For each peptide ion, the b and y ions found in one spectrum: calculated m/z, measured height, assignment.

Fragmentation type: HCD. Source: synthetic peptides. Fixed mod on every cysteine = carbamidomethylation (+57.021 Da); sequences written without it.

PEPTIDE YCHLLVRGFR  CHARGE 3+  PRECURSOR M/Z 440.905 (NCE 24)
"175.119","1" "y1";
"317.693","1" "y5++";
"324.101","8" "b2";
"374.235","7" "y6++";
"430.777","17" "y7++";
"461.160","3" "b3";
"499.306","100" "y8++";
"579.322","44" "y9++"

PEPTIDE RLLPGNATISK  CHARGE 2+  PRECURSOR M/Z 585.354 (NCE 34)
"147.113","31" "y1";
"234.145","100" "y2";
"270.192","4" "b2";
"326.200","10" "b6++";
"347.229","17" "y3";
"361.719","21" "b7++";
"383.277","41" "b3";
"412.243","14" "b8++";
"448.277","6" "y4";
"512.301","2" "b10++";
"537.351","9" "b5";
"651.394","28" "b6";
"722.431","23" "b7";
"787.431","8" "y8";
"823.478","46" "b8";
"900.515","1" "y9";
"936.562","20" "b9";
"1023.595","10" "b10"

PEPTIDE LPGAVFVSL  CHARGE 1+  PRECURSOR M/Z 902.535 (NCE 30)
"211.144","8" "b2";
"219.134","5" "y2";
"268.166","14" "b3";
"339.203","67" "b4";
"438.271","100" "b5";
"585.340","94" "b6";
"684.408","57" "b7";
"771.440","12" "b8";
"789.451","25" "y8"

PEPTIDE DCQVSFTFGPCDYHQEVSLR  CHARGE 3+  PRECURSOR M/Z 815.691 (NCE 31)
"175.119","23" "y1";
"276.065","66" "b2";
"288.203","5" "y2";
"375.235","28" "y3";
"404.123","71" "b3";
"434.735","4" "y7++";
"474.303","18" "y4";
"503.192","18" "b4";
"516.267","5" "y8++";
"573.781","2" "y9++";
"590.224","3" "b5";
"603.346","23" "y5";
"653.796","8" "y10++";
"702.322","64" "y11++";
"730.833","100" "y12++";
"804.367","49" "y13++";
"854.891","33" "y14++";
"868.464","39" "y7";
"928.425","16" "y15++";
"971.941","32" "y16++";
"1021.475","6" "y17++";
"1031.527","29" "y8";
"1085.505","3" "y18++";
"1146.554","16" "y9";
"1306.584","8" "y10";
"1403.637","23" "y11";
"1460.659","32" "y12";
"1607.727","9" "y13";
"1708.775","3" "y14"

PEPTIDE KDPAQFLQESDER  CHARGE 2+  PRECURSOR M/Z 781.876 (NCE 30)
"175.119","12" "y1";
"244.129","30" "b2";
"304.162","73" "y2";
"341.182","2" "b3";
"412.219","7" "b4";
"419.188","3" "y3";
"506.221","15" "y4";
"540.278","10" "b5";
"576.270","4" "y9++";
"635.263","18" "y5";
"660.315","100" "y11++";
"687.346","7" "b6";
"717.828","10" "y12++";
"763.322","32" "y6";
"800.430","7" "b7";
"876.406","40" "y7";
"928.489","4" "b8";
"1023.474","60" "y8";
"1057.531","4" "b9";
"1151.533","28" "y9";
"1222.570","16" "y10";
"1259.590","21" "b11";
"1319.623","64" "y11";
"1434.650","17" "y12"

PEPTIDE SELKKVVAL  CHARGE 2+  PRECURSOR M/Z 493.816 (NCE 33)
"132.102","54" "y1";
"203.139","76" "y2";
"217.082","100" "b2";
"302.207","4" "y3";
"330.166","13" "b3";
"343.216","4" "b6++";
"385.779","35" "y7++";
"392.750","7" "b7++";
"428.269","10" "b8++";
"450.300","6" "y8++";
"458.261","5" "b4";
"529.371","19" "y5";
"586.356","17" "b5";
"657.466","36" "y6";
"685.424","40" "b6";
"770.550","28" "y7";
"784.493","40" "b7";
"855.530","12" "b8"

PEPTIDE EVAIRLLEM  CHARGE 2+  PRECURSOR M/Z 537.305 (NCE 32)
"150.058","41" "y1";
"229.118","13" "b2";
"279.101","4" "y2";
"300.155","5" "b3";
"569.341","5" "b5";
"661.370","24" "y5";
"682.425","5" "b6";
"774.454","22" "y6";
"795.509","14" "b7";
"845.491","100" "y7";
"924.551","15" "b8";
"944.560","3" "y8"

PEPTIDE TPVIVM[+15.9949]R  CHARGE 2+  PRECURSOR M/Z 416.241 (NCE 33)
"175.119","66" "y1";
"199.108","32" "b2";
"298.176","18" "b3";
"322.154","6" "y2";
"365.718","47" "y6++";
"411.260","4" "b4";
"421.223","43" "y3";
"534.307","100" "y4";
"633.375","66" "y5";
"730.428","10" "y6"

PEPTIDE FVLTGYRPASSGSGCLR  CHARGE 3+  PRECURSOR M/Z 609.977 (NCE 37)
"175.119","8" "y1";
"247.144","20" "b2";
"496.235","2" "y10++";
"574.285","3" "y11++";
"649.309","4" "y6";
"655.817","4" "y12++";
"684.328","30" "y13++";
"734.852","55" "y14++";
"736.341","3" "y7";
"791.394","100" "y15++";
"823.373","4" "y8";
"840.928","8" "y16++";
"894.410","2" "y9";
"991.463","29" "y10";
"1380.691","2" "b14"

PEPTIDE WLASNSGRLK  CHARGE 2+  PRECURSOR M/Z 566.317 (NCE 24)
"147.113","8" "y1";
"260.197","2" "y2";
"300.171","37" "b2";
"371.208","13" "b3";
"381.217","2" "y7++";
"416.735","27" "y8++";
"458.240","3" "b4";
"473.277","12" "y9++";
"493.264","2" "b9++";
"560.352","6" "y5";
"674.394","9" "y6";
"761.426","31" "y7";
"832.464","100" "y8";
"945.548","12" "y9";
"985.521","2" "b9"

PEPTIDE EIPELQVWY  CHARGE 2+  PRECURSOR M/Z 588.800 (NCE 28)
"182.081","100" "y1";
"243.134","22" "b2";
"340.187","24" "b3";
"368.160","58" "y2";
"467.229","11" "y3";
"582.313","8" "b5";
"710.372","25" "b6";
"809.440","55" "b7";
"934.467","30" "y7";
"995.520","21" "b8"

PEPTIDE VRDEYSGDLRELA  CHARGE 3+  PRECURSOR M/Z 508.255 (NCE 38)
"203.139","6" "y2";
"250.627","3" "b4++";
"256.177","7" "b2";
"371.204","17" "b3";
"375.674","5" "b6++";
"488.283","21" "y4";
"500.246","100" "b4";
"596.291","27" "b10++";
"601.367","78" "y5";
"660.813","21" "b11++";
"663.310","39" "b5";
"716.394","25" "y6";
"750.342","6" "b6";
"773.415","34" "y7";
"807.363","3" "b7";
"860.447","20" "y8";
"922.390","24" "b8"

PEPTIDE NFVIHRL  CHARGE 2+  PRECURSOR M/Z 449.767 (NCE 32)
"132.102","10" "y1";
"262.119","31" "b2";
"269.677","8" "y4++";
"288.203","10" "y2";
"319.211","7" "y5++";
"361.187","18" "b3";
"425.262","51" "y3";
"538.346","100" "y4";
"637.414","96" "y5";
"784.483","4" "y6"